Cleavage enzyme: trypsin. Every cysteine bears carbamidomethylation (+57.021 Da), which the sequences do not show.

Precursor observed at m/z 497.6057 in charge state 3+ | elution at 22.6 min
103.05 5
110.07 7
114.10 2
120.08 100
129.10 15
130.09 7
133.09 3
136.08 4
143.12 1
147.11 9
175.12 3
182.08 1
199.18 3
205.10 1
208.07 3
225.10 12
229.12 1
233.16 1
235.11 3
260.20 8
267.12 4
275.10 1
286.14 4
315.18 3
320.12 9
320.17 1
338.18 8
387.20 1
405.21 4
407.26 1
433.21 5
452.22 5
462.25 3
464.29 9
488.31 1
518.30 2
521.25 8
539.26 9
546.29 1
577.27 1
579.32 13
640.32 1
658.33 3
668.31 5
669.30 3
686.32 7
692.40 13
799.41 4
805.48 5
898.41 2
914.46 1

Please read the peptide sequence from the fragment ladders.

Converting the precursor at m/z 497.6057 (3+) to neutral mass gives 1489.795 Da.

The y ions, taken from the C-terminus, build up from water plus a proton (19.018):
y1 147.11: +128.09 = K
y2 260.20: +113.09 = L/I
y3 407.26: +147.06 = F
y4 464.29: +57.03 = G
y5 579.32: +115.03 = D
y6 692.40: +113.08 = L/I
y7 805.48: +113.08 = L/I
From the last y ion up to MH+: 685.32 = a gap (residues unknown)

Start at 1.007 (a proton) and follow the b series from the N-terminus:
b2 225.10: +224.09 = a gap, perhaps H + S
b3 338.18: +113.08 = L/I
b4 452.22: +114.04 = N
b5 539.26: +87.04 = S
b6 686.32: +147.06 = F
b7 799.41: +113.09 = L/I

Together the steps give (224.09 Da)LNSFLLDGFLK, with each open stretch written as its mass. Leu and Ile weigh the same, so both are written L.

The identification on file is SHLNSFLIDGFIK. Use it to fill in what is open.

SH accounts for the 224.09 gap (calc. 224.091).
Whole peptide: calculated 1489.793 Da, measured 1489.795.

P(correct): 99%
Peak annotations: y_1 = 147.11 | y_2 = 260.20 | y_3 = 407.26 | y_4 = 464.29 | y_5 = 579.32 | y_6 = 692.40 | y_7 = 805.48 | b_2 = 225.10 | b_3 = 338.18 | b_4 = 452.22 | b_5 = 539.26 | b_6 = 686.32 | b_7 = 799.41 | y_1-H2O = 129.10 | y_1-NH3 = 130.09 | b_3-H2O = 320.17 | b_5-H2O = 521.25 | b_6-H2O = 668.31 | b_6-NH3 = 669.30 | a_6 = 658.33 | GF internal = 205.10 | ID internal = 229.12 | SF internal = 235.11 | IDG internal = 286.14 | DGF internal = 320.12 | IDGF internal = 433.21 | immonium H = 110.07 | immonium F = 120.08